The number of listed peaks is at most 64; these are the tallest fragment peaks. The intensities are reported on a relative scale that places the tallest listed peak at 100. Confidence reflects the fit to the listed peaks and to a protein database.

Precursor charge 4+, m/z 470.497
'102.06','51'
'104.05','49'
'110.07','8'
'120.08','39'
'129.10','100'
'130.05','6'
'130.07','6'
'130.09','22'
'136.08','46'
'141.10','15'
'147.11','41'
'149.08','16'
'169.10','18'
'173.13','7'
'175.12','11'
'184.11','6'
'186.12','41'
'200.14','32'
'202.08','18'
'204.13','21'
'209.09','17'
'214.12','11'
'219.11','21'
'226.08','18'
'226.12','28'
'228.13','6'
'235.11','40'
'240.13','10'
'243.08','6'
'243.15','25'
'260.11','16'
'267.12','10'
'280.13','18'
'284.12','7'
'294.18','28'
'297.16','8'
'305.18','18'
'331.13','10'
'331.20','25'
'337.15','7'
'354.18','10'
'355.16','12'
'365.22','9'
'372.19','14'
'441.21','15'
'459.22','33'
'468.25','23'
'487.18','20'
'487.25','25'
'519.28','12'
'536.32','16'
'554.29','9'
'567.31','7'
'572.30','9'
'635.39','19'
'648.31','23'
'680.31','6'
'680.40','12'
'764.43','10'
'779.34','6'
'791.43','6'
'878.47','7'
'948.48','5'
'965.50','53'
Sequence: NKESIENVSNEVNKFK
Estimated confidence: firm, 99%
Elemental formula: C80H131N23O29
Theoretical neutral mass: 1877.9483 Da
Observed mass: 1877.959 Da
Annotated peaks: 129.10 y1-H2O, 965.50 y8, 102.06 E immonium, 147.11 y1, 120.08 F immonium, 459.22 b4, 294.18 y2, 226.12 b2-NH3, 243.15 b2, 130.09 y1-NH3, 635.39 y5, 536.32 y4, 441.21 b4-H2O, 372.19 b3, 355.16 b3-NH3, 331.13 internal-SNE, 354.18 b3-H2O, 764.43 y6, 572.30 b5, 554.29 b5-H2O, 878.47 y7, 948.48 y8-NH3
Another precursor seems to contribute: MQLVYTGK [z=2] - 204.13 y2, 260.11 b2, 305.18 y3, 468.25 y4, 567.31 y5, 680.40 y6

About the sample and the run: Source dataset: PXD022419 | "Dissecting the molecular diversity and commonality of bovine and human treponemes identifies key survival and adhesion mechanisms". Experimental condition: material: cell pellet. The enzyme used for digestion was trypsin. Source instrument: Q Exactive.